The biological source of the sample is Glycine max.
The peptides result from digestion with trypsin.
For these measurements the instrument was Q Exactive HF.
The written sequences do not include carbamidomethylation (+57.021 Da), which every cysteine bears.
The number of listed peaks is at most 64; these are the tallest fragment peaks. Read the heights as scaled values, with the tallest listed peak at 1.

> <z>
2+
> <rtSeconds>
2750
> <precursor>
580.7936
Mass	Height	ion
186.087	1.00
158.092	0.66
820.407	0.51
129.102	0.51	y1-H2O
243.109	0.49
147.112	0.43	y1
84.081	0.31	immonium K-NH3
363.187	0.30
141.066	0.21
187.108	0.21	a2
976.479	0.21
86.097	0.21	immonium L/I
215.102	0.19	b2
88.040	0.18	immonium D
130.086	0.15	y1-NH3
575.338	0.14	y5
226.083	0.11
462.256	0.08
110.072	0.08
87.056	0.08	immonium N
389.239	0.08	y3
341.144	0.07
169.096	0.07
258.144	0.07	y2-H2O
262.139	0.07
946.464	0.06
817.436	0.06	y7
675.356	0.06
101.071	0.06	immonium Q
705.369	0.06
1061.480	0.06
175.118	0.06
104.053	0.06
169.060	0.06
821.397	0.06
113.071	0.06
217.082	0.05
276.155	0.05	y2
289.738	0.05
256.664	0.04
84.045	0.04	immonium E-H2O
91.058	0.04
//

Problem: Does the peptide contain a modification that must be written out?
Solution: No.

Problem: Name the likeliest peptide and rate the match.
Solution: VDENQSVIEK (confidence 98%)

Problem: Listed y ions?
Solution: y1, y2, y3, y5 and y7.

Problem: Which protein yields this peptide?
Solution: Uncharacterized protein (LOC100790707, K7LJD7), residues 490 to 499.

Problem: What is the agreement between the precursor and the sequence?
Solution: The calculated m/z is 580.7933, so the error is +0.5 ppm.

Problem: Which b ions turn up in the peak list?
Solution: b2.